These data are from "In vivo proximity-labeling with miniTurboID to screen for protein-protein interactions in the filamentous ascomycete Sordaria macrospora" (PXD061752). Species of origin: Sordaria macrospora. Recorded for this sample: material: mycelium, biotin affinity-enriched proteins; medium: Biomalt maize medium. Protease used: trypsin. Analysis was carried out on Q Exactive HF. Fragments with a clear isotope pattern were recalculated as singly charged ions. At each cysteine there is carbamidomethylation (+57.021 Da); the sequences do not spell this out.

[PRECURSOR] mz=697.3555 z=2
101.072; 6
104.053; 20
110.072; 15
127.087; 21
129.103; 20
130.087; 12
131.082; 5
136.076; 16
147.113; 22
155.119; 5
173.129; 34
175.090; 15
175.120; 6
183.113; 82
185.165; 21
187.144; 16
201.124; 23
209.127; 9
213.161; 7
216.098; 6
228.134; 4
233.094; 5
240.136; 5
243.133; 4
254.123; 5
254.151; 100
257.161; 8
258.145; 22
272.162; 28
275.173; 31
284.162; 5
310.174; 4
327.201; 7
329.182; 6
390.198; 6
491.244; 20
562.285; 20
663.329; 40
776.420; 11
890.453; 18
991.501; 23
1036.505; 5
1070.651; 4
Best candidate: LSAMTNLTATDQK
Probability: 0.99
Other possibilities: nothing close
Elemental formula: C57H100N16O22S
Theoretical neutral mass: 1392.6919 Da
Explained intensity: 77%
Backbone bonds with an ion: 11 of 12
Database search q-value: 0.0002
Precursor neutral mass: 1392.696 Da
What each peak is:
101.072 → Imm-Q
104.053 → Imm-M
129.103 → y1-H2O
130.087 → y1-NH3
147.113 → y1
173.129 → a2
183.113 → b2-H2O
201.124 → b2
216.098 → internal-TN
228.134 → internal-NL
233.094 → internal-MT
254.151 → b3-H2O
257.161 → y2-H2O
258.145 → y2-NH3
272.162 → b3
275.173 → y2
329.182 → internal-TNL
390.198 → y3
491.244 → y4
562.285 → y5
663.329 → y6
776.420 → y7
890.453 → y8
991.501 → y9